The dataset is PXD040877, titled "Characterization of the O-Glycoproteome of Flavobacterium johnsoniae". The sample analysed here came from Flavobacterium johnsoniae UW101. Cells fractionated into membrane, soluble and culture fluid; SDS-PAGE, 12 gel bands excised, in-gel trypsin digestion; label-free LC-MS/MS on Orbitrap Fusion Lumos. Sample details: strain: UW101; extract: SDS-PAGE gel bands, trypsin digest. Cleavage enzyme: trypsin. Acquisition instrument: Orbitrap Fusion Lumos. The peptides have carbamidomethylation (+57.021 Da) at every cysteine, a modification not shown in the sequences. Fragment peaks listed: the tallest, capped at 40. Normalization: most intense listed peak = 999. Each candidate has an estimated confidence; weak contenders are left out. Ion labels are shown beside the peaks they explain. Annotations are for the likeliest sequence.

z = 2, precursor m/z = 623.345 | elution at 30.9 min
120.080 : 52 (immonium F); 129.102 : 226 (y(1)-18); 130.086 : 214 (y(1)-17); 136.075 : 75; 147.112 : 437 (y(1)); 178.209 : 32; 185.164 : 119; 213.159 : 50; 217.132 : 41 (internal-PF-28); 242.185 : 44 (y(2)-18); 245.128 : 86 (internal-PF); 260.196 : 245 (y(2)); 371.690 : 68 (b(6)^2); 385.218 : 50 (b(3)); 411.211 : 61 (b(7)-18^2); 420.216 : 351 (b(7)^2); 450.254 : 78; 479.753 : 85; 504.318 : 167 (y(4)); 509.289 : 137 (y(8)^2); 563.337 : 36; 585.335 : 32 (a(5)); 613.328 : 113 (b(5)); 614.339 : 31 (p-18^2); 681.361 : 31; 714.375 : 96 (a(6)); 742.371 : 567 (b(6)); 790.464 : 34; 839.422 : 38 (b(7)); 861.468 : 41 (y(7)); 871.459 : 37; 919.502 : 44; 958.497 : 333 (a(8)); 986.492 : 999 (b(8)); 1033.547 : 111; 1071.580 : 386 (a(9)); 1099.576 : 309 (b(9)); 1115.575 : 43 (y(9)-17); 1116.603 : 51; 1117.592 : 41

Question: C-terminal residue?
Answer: Lysine [K].

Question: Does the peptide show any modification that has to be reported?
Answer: Negative.

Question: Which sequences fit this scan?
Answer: LDRVEEPFIK, probability 99%
Further peaks fit a co-eluting peptide: IVNENLITTTK, charge 2, m/z 623.35; its peaks: 213.159: b(2), 450.254: y(4), 563.337: y(5), 790.464: y(7), 919.502: y(8), 1033.547: y(9)